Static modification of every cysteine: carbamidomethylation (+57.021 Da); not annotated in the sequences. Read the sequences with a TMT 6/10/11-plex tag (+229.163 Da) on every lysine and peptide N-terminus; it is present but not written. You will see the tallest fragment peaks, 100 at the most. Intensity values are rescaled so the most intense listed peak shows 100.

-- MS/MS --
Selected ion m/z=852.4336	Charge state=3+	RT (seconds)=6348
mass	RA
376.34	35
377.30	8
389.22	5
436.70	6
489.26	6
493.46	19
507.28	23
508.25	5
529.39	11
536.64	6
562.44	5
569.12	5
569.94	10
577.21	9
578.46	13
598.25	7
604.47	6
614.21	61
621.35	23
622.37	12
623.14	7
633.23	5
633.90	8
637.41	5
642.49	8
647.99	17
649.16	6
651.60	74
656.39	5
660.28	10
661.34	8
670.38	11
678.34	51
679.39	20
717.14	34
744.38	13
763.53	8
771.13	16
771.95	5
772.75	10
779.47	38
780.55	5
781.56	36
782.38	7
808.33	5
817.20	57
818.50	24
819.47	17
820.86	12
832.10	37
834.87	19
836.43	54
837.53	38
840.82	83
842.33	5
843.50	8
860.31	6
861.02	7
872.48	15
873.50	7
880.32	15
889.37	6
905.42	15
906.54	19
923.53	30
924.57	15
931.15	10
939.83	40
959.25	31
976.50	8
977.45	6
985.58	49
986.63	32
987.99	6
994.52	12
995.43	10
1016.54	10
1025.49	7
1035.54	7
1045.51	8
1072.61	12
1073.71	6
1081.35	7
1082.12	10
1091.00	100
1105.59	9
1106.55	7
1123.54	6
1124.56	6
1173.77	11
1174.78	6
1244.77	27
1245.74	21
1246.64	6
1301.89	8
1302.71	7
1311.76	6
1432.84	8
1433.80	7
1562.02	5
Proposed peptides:
1. ADISQQISTAGMEASGTGNMK: secure
Modified residues: only the fixed ones
Backbone bonds with an ion: 17 of 20
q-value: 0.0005
Organism: Paratrimastix pyriformis
Cleavage: one end was not made by the enzyme
Order not shown by the fragments: A1-I3, S4-Q5
Fragment annotation: 376.34 y1, 377.30 y1 isotope, 493.46 b7^2+, 507.28 y2, 508.25 y2 isotope, 529.39 b3, 562.44 y9^2+, 621.35 y3, 622.37 y3 isotope, 642.49 b11-H2O^2+, 651.60 b11^2+, 656.39 y11^2+, 678.34 y4, 679.39 y4 isotope, 717.14 b12^2+, 744.38 b5, 779.47 y5, 780.55 y5 isotope, 781.56 b13^2+, 817.20 b14^2+, 818.50 y6-H2O, 836.43 y6, 872.48 b6, 873.50 b6 isotope, 905.42 y7-H2O, 906.54 y16^2+ or y7-NH3, 923.53 y7, 924.57 y7 isotope, 939.83 b17^2+, 959.25 b18-H2O^2+, 976.50 y8-H2O, 977.45 y8-H2O isotope, 985.58 b7, 986.63 b7 isotope, 994.52 y8, 1072.61 b8, 1073.71 b8 isotope, 1091.00 b20^2+, 1105.59 y9-H2O, 1123.54 y9, 1173.77 b9, 1174.78 b9 isotope, 1244.77 b10, 1245.74 b10 isotope, 1311.76 y11, 1432.84 b12, 1433.80 b12 isotope

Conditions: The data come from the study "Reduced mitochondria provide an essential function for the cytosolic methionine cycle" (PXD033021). The sample derives from Paratrimastix pyriformis. Experimental condition: material: cells; tmt channels: differential centrifugation subcellular fractions (LOPIT). Protein digestion was performed with trypsin. Acquisition details: instrument Orbitrap Fusion, fragmentation CID. Fragment m/z values are accurate only to about 0.5.